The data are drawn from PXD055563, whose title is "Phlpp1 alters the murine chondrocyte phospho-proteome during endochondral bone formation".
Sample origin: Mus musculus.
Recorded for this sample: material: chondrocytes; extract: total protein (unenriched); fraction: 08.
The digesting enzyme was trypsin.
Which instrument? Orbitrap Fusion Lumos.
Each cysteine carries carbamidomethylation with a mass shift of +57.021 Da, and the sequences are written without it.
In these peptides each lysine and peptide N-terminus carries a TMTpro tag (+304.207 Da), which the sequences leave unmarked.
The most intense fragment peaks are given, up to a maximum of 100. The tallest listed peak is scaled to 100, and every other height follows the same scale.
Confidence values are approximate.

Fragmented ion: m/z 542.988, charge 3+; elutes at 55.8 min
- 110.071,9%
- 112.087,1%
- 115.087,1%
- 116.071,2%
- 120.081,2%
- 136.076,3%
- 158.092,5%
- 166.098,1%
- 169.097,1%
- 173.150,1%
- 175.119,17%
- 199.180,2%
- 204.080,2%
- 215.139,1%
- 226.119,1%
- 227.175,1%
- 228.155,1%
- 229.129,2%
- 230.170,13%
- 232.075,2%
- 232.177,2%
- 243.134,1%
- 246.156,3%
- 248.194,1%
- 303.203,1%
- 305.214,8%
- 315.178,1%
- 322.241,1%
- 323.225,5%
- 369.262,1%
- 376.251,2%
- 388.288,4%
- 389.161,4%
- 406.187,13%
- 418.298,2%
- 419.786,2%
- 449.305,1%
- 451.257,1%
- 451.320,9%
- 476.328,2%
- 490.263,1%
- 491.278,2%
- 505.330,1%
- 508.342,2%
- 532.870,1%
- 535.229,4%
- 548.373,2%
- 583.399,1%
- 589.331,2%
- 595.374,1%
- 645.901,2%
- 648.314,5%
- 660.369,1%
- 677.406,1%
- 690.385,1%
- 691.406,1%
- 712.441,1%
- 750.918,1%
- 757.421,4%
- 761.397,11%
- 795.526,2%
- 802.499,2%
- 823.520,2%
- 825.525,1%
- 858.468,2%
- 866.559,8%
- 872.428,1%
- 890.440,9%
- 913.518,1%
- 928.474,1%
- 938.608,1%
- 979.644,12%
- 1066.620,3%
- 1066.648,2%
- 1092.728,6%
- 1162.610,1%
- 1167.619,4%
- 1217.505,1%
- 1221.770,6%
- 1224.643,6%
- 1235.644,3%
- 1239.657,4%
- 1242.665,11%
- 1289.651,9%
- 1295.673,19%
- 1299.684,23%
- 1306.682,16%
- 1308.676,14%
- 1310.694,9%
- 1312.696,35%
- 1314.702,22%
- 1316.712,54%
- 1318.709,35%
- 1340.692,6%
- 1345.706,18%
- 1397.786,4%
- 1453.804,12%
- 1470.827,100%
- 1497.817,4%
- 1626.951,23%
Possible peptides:
1) KELIECAR (99%)
Mods: only the fixed ones
Calculated monoisotopic mass: 1625.9420 Da
Share of listed intensity explained: 21%
Bonds covered: 7 of 7
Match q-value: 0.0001
Observed mass: 1625.942 Da
Order taken from the database: none
Matched peaks:
Imm-R-NH3 112.09
y1-NH3 158.09
y1 175.12
y2-NH3 229.13
y2 246.16
cleaved tag 305.21
b1++ 369.26
y3-NH3 389.16
y3 406.19
y4 535.23
y5 648.31
b6++ 691.41
y6 761.40
b2 866.56
y7-H2O 872.43
y7 890.44
b3 979.64
b4 1092.73
b5 1221.77
parent 1626.95